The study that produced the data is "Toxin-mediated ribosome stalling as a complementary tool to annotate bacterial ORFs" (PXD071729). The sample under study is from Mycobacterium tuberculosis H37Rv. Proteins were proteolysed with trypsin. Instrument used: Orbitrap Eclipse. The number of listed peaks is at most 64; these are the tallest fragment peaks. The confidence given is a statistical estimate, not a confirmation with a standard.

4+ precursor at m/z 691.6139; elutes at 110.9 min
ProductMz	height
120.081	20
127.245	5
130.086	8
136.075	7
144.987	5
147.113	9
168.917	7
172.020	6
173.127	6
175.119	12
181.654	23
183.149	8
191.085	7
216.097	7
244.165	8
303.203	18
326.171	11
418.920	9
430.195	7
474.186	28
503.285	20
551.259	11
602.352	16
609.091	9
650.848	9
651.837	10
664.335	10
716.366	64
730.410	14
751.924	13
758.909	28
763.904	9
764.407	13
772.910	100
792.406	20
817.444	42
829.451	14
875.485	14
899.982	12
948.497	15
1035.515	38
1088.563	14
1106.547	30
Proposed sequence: HVGEQLGAGKPIDEIIASMSQVAEGVK
P(correct): 0.99
Close rivals: none close
Modified residues: none
Chemical formula: C119H199N33O40S
Calculated monoisotopic mass: 2762.4273 Da
Source protein: Glycerol-3-phosphate dehydrogenase [NAD(P)+] 1 (gpsA1, P9WN75)
Residues: 262-288
Taxon: Mycobacterium tuberculosis
Interpreted peaks: 147.113: y1 | 303.203: y3 | 503.285: y5 | 602.352: y6 | 730.410: y7 | 817.444: y8 | 1035.515: y10 | 1106.547: y11 | 551.259: b5 | 664.335: b6 | 792.406: b8 | 651.837: b13++ | 716.366: b14++ | 772.910: b15++ | 829.451: b16++ | 130.086: y1-NH3 | 763.904: b15-H2O++ | 899.982: b18-NH3++ | 764.407: a8 | 216.097: internal SQ | 326.171: internal PID